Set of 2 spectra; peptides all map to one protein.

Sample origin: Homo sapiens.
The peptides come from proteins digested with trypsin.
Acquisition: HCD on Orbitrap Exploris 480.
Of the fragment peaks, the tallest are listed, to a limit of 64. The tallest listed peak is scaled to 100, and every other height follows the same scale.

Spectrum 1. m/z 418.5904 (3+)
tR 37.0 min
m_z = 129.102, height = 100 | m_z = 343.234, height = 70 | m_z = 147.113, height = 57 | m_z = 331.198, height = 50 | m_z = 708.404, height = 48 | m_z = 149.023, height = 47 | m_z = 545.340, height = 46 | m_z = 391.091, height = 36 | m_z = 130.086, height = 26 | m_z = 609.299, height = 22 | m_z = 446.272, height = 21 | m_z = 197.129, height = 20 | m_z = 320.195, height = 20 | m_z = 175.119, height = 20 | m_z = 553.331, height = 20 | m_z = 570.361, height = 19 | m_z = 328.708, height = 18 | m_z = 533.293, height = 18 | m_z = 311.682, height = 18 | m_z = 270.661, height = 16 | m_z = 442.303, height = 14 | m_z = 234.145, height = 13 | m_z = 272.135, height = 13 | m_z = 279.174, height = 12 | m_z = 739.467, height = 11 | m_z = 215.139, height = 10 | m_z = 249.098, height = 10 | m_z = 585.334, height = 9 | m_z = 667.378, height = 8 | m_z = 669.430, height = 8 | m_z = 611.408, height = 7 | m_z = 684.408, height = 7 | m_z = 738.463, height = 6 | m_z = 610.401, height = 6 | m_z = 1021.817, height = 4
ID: KKEQAVQVPVK
Conf.: very strong
Next best: none
Labelled peaks: 129.10 b2(2+) | 343.23 y3 | 147.11 y1 | 130.09 y1-17 | 197.13 int. VP | 553.33 y5-17 | 570.36 y5 | 442.30 y4 | 585.33 b5 | 667.38 b6-17 | 669.43 y6 | 684.41 b6

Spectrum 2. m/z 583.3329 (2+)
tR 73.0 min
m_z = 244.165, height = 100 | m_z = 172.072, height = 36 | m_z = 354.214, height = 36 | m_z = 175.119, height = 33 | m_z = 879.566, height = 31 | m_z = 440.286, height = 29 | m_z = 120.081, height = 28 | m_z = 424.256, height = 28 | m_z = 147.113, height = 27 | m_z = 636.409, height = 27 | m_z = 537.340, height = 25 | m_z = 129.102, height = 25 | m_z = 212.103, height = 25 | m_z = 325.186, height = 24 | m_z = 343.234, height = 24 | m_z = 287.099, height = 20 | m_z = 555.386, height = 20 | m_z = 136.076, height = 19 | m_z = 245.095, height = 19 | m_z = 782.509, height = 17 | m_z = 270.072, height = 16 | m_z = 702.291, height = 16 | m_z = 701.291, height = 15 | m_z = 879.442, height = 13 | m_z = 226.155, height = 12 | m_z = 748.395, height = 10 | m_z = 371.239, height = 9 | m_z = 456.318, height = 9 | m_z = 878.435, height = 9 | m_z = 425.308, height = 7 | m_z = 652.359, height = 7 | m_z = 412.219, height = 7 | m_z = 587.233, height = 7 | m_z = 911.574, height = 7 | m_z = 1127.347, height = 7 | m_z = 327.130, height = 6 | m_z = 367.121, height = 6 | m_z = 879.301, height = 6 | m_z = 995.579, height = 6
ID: GNDPNIVIVPK
Conf.: very strong
Next best: none
Labelled peaks: 244.17 y2 | 172.07 b2 | 879.57 y8 | 440.29 y8(2+) | 424.26 int. PNIV | 147.11 y1 | 636.41 int. PNIVIV | 537.34 int. PNIVI | 129.10 y1-18 | 212.10 int. PN | 325.19 int. PNI | 343.23 y3 | 287.10 b3 | 555.39 y5 | 782.51 y7 | 270.07 b3-17 | 226.16 y2-18 | 456.32 y4 | 327.13 int. NDP | 367.12 b4-17

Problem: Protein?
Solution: Protein PRRC2B (PRRC2B, Q5JSZ5).